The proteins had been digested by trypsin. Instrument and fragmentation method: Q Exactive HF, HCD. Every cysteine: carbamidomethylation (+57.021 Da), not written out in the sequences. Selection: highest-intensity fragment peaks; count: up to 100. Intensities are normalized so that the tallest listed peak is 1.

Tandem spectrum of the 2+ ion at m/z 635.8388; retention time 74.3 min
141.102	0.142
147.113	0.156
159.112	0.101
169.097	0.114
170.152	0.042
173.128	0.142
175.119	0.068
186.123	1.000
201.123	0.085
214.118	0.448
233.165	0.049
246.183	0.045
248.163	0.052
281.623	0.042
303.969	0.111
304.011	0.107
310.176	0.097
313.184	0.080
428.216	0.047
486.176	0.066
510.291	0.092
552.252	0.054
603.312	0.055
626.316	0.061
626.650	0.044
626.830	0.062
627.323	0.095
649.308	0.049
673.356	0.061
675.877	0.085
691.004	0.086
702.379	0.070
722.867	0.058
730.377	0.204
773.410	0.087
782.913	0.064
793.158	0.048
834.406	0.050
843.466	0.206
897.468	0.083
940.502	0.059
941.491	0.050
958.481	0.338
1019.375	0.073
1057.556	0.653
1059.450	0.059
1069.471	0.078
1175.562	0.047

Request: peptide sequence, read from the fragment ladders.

The neutral mass of the precursor (m/z 635.8388, 2+) is 1269.663 Da.

y ions read from the C-terminal end; the starting point is water plus a proton (19.018):
y1 147.113: +128.095 = K
y2 310.176: +163.063 = Y
y4 510.291: +200.115 = a gap, perhaps L/I + S, or T + V
y5 673.356: +163.065 = Y
y6 730.377: +57.021 = G
y7 843.466: +113.089 = L/I
y8 958.481: +115.015 = D
y9 1057.556: +99.075 = V
Difference between MH+ and the last y ion: 213.11 = a gap, perhaps G + R, or N + V

b ions in order from the N-terminus, measured from a proton (1.007):
b2 214.118: +213.111 = a gap, perhaps G + R, or N + V
b3 313.184: +99.066 = V
b4 428.216: +115.032 = D

Combined: {213.111}VDLGY{200.115}YK. These steps give only the mass of each gap. Mass does not tell L from I, so L stands for either.

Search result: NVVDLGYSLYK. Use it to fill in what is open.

213.111 = NV (calculated 213.111)
200.115 = SL (calculated 200.116)
Whole peptide: calculated 1269.661 Da, measured 1269.663.

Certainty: near certain, 99%
Fragment assignments: 147.113 y1; 173.128 int. SL-CO; 186.123 a2; 201.123 int. SL; 214.118 b2; 310.176 y2; 313.184 b3; 428.216 b4; 510.291 y4; 626.830 prec-H2O++; 627.323 prec-NH3++; 673.356 y5; 730.377 y6; 843.466 y7; 958.481 y8; 1057.556 y9